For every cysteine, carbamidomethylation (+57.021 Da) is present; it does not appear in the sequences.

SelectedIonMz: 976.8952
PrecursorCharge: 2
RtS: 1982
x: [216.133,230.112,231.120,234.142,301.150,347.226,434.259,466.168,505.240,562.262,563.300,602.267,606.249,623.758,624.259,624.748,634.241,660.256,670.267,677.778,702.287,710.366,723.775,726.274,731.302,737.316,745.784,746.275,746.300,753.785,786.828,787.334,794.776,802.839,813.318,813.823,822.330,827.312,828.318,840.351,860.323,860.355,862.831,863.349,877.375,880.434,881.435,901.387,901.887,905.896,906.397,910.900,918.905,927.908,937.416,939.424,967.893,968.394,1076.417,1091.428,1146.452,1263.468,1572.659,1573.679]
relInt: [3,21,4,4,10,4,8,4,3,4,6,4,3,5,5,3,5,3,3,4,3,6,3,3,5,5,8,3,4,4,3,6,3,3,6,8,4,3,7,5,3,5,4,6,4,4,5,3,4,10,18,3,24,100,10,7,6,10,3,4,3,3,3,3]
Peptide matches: {"GLCRDEEDTS[+79.9663]FESLSK": "strong"}
Molecular formula: C76H122N21O35PS
Precursor mass error: -5.7 ppm
Organism: Homo sapiens
Measured neutral mass: 1951.776 Da
What each peak is: {"y2-H2O": 216.133, "y2": 234.142, "y3": 347.226, "y4": 434.259, "y5": 563.300, "b5": 602.267, "y6": 710.366, "b6": 731.302, "b13-H2O++": 794.776, "b14++": 860.323, "b7": 860.355, "y7": 877.375, "y8-H3PO4": 880.434, "precursor-H3PO4++": 927.908, "precursor-H2O++": 967.893, "precursor-NH3++": 968.394, "b9": 1076.417}

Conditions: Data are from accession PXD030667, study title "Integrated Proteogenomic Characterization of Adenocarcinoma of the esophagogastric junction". The origin of the sample is Homo sapiens. The proteins had been digested by trypsin. The data come from autoflex.